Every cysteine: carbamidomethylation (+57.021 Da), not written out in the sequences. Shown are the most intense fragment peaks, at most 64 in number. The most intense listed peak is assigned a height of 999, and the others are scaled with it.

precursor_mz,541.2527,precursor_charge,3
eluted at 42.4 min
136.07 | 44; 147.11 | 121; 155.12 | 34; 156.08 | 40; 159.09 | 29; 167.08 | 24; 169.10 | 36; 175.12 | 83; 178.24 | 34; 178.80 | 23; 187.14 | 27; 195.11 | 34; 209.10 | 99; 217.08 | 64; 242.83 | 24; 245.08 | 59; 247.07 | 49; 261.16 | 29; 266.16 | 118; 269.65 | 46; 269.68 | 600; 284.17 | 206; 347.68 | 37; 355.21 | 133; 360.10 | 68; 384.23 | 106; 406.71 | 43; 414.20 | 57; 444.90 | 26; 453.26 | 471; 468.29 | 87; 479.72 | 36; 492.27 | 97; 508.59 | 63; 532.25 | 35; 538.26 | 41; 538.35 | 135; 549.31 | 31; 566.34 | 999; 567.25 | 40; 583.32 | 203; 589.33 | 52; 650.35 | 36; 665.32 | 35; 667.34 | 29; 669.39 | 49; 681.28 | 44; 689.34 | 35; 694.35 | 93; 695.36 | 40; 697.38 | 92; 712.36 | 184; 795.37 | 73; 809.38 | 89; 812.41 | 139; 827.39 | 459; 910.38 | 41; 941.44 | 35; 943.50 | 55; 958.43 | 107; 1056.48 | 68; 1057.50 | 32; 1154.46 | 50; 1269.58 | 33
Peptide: RINS[Phospho]LMDEDIAHK - 0.99
PTMs: phosphorylation on S4 | Formula: C64H109N20O25PS | Cleavages seen: 9 of 12 | Taxon: Mus musculus | Measured neutral mass: 1620.736 Da | Order not shown by the fragments: R1-N3, S4-L5
Explained peaks:
136.07 | 44 ?; 147.11 | 121 y1; 155.12 | 34 ?; 156.08 | 40 ?; 159.09 | 29 ?; 167.08 | 24 ?; 169.10 | 36 ?; 175.12 | 83 ?; 178.24 | 34 ?; 178.80 | 23 ?; 187.14 | 27 ?; 195.11 | 34 ?; 209.10 | 99 internal AH; 217.08 | 64 internal DE-CO; 242.83 | 24 ?; 245.08 | 59 internal DE; 247.07 | 49 internal MD; 261.16 | 29 ?; 266.16 | 118 y2-H2O; 269.65 | 46 ?; 269.68 | 600 ?; 284.17 | 206 y2; 347.68 | 37 y6-H2O++; 355.21 | 133 y3; 360.10 | 68 internal DED; 384.23 | 106 b3; 406.71 | 43 b7-H3PO4++; 414.20 | 57 y7++; 444.90 | 26 ?; 453.26 | 471 b4-H3PO4; 468.29 | 87 y4; 479.72 | 36 y8++; 492.27 | 97 ?; 508.59 | 63 prec-H3PO4+++; 532.25 | 35 ?; 538.26 | 41 ?; 538.35 | 135 ?; 549.31 | 31 ?; 566.34 | 999 b5-H3PO4; 567.25 | 40 ?; 583.32 | 203 y5; 589.33 | 52 ?; 650.35 | 36 ?; 665.32 | 35 ?; 667.34 | 29 ?; 669.39 | 49 ?; 681.28 | 44 ?; 689.34 | 35 b12-H3PO4++; 694.35 | 93 y6-H2O; 695.36 | 40 ?; 697.38 | 92 b6-H3PO4; 712.36 | 184 y6; 795.37 | 73 ?; 809.38 | 89 y7-H2O; 812.41 | 139 b7-H3PO4; 827.39 | 459 y7; 910.38 | 41 b7; 941.44 | 35 ?; 943.50 | 55 ?; 958.43 | 107 y8; 1056.48 | 68 b9-H3PO4; 1057.50 | 32 ?; 1154.46 | 50 b9; 1269.58 | 33 ?

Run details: Species sampled: Mus musculus. Conditions of this sample: strain: C57; material: sensorimotor cortex homogenate; treatment: alpha-synuclein preformed fibrils; time: 3 months post-injection; extract: phosphopeptide enrichment (PolyMAC). The proteins had been digested by trypsin. Run on Orbitrap Fusion Lumos, fragmented with HCD.